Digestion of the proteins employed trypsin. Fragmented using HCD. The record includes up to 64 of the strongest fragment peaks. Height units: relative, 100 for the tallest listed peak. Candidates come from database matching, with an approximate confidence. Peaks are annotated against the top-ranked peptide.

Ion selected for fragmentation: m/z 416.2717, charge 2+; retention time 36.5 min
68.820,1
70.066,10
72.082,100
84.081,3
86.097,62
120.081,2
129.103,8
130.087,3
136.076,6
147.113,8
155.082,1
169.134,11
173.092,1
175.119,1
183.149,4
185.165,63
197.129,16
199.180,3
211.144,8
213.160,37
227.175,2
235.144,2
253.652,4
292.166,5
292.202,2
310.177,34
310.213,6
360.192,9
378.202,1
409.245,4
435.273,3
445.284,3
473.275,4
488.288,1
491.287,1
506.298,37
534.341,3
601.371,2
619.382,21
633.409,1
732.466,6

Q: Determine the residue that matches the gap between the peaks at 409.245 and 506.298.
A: They sit 97.053 apart, and that matches proline (P) (residue mass 97.053).

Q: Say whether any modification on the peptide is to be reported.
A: The answer is no.

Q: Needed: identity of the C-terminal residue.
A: Lysine, symbol K.

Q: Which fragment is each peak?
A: 70.066: immonium P, 72.082: immonium V, 84.081: immonium K-NH3, 86.097: immonium L/I, 129.103: y1-H2O, 130.087: y1-NH3, 136.076: immonium Y, 147.113: y1, 169.134: internal-PV-CO, 183.149: internal-LP-CO, 185.165: a2, 197.129: internal-PV, 199.180: internal-LL-CO, 211.144: internal-LP, 213.160: b2, 227.175: internal-LL, 253.652: y4(2+), 292.166: y2-H2O, 310.177: y2, 310.213: internal-LPV, 360.192: internal-PVY, 409.245: y3, 473.275: internal-LPVY, 488.288: y4-H2O, 506.298: y4, 619.382: y5, 732.466: y6

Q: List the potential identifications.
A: VLLPVYK (0.99)

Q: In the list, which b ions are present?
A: b2.

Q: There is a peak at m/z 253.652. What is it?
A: At m/z 253.652 the ion is y4(2+), which denotes the last 4 residues (PVYK), charge 2+.

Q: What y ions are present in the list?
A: y1, y2, y3, y4, y5 and y6.